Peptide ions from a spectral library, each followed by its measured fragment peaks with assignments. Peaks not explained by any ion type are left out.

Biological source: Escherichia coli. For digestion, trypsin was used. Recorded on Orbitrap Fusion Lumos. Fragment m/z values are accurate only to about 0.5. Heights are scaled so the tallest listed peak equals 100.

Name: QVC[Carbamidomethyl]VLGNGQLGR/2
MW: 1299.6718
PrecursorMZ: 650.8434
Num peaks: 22
157.09 14 y1-H2O
158.11 17 y1-NH3
175.13 58 y1
200.19 60 a2
210.15 29 b2-H2O
228.13 28 b2
232.19 43 y2
345.24 14 y3
370.07 26 b3-H2O
371.11 63 b3-NH3
388.15 22 b3
469.23 14 b4-H2O
470.24 14 b4-NH3
487.08 17 b4
530.27 21 y5
684.34 14 y7-NH3
701.30 75 y7
702.32 37 y7 iso1
814.35 100 y8
913.47 32 y9
1073.58 64 y10
1074.47 30 y10 iso1
P(correct): 99%

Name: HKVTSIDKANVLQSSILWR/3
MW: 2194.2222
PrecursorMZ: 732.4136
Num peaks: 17
159.04 49 immonium W
175.15 100 y1
183.09 36 b3^2
248.13 51 b2-H2O
266.15 95 b2
347.17 71 b3-H2O
361.24 45 y2
365.18 53 b3
547.99 34 b10^2
587.30 29 y4
761.45 46 y6
889.35 50 y7
890.41 32 y7 iso1
1002.48 73 y8
1003.46 48 y8 iso1
1215.56 40 y10
1286.69 29 y11
P(correct): 99%

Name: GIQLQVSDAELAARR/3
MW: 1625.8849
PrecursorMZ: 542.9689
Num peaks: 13
143.07 100 a2
157.04 46 y1-H2O
171.07 33 b2
175.13 79 y1
282.10 19 b3-NH3
393.76 34 y7^2
412.24 14 b4
473.36 14 y4
494.80 21 y9^2
608.81 15 y11^2
665.30 17 y12^2
729.39 19 y13^2
786.42 15 y7
P(correct): 99%